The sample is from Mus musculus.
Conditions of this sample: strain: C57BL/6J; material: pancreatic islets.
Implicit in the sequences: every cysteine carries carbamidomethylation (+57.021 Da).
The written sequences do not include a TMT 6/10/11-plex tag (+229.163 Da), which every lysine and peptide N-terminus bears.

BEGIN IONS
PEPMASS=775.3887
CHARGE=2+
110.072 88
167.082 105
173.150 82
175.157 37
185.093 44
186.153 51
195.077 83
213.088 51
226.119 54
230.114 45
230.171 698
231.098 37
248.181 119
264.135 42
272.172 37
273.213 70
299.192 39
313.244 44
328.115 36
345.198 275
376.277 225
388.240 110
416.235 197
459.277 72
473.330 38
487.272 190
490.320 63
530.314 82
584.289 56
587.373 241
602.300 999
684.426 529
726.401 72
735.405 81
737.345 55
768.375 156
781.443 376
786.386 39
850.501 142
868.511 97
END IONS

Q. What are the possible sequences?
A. DAADPS[+79.9663]PPNK
Assignment confidence: almost certain
Alternative assignments: none found

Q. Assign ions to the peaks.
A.
y1 376.28
y2 490.32
y3 587.37
y4 684.43
b1 345.20
b2 416.24
b3 487.27
b4 602.30
y6-H3PO4 850.50
b4-H2O 584.29
b6-H3PO4 768.38
a2 388.24
a3 459.28
prec-H3PO4++ 726.40
DP-CO internal 185.09
DP internal 213.09
cleaved tag 230.17